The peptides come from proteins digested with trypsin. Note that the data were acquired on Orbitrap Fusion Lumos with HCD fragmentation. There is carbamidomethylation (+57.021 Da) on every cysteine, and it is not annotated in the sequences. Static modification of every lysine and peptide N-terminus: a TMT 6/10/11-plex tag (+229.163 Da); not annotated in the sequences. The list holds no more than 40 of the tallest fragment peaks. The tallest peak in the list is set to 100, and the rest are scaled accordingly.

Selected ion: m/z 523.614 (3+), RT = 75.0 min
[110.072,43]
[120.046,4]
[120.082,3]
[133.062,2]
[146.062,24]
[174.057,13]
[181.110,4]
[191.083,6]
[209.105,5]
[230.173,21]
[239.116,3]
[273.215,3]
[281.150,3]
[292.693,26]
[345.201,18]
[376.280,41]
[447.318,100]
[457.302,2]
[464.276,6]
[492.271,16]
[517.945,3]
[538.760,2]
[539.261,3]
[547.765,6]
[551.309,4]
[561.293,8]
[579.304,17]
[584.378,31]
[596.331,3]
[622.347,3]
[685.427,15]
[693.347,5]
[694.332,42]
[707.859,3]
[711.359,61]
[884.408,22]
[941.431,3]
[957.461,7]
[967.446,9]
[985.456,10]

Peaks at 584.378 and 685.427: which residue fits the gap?
The gap equals 101.049 and corresponds to threonine (T), which has a residue mass of 101.048.

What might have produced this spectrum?
DFSDW[Trp->Kynurenin]THAK
Match probability: 90%

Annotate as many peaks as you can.
447.318: y2
110.072: H immonium
694.332: b4
376.280: y1
584.378: y3
292.693: y3 2+
884.408: b5
230.173: cleaved tag
345.201: b1
579.304: b3
492.271: b2
685.427: y4
985.456: b6
967.446: b6-H2O
561.293: b3-H2O
957.461: a6
464.276: a2
209.105: int. HA
551.309: a3
181.110: int. HA-CO
239.116: int. TH
120.082: F immonium

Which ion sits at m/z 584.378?
The peak at m/z 584.378 belongs to y3, i.e. the last 3 residues (HAK), charge 1+.